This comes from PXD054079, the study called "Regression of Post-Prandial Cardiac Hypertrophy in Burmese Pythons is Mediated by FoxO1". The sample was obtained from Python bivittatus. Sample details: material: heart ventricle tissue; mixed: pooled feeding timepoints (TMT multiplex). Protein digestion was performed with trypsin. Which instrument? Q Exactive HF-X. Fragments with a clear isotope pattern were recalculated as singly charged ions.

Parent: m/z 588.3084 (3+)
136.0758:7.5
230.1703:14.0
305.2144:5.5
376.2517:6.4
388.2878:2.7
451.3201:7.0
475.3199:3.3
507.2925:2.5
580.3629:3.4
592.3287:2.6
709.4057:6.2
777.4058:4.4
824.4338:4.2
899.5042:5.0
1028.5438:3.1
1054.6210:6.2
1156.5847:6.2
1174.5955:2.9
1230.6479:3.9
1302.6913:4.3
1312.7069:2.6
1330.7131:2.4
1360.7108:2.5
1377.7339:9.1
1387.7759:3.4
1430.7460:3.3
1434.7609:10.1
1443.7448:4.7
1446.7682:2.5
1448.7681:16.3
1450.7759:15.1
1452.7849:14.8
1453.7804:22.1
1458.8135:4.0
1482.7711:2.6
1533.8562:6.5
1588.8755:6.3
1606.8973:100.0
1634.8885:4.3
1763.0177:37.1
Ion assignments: y1 +K[TMTpro] at 451.32; y2 +E at 580.36; b1 +[TMTpro]-A at 376.25; b3 +TD at 592.33; b5 +QG at 777.41; Y immonium at 136.08; whole tag at 305.21
Leading candidate: [TMTpro]-ATDQGYENEK[TMTpro]
Assignment confidence: high
Next best: nothing close
Elemental formula: C63[13C]14H121N15[15N]4O27
Calculated monoisotopic mass: 1761.9030 Da
Share of listed intensity explained: 10%
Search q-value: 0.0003
Protein match: Dynamin-like 120 kDa protein, mitochondrial (LOC112541204, A0A9F5IIX6)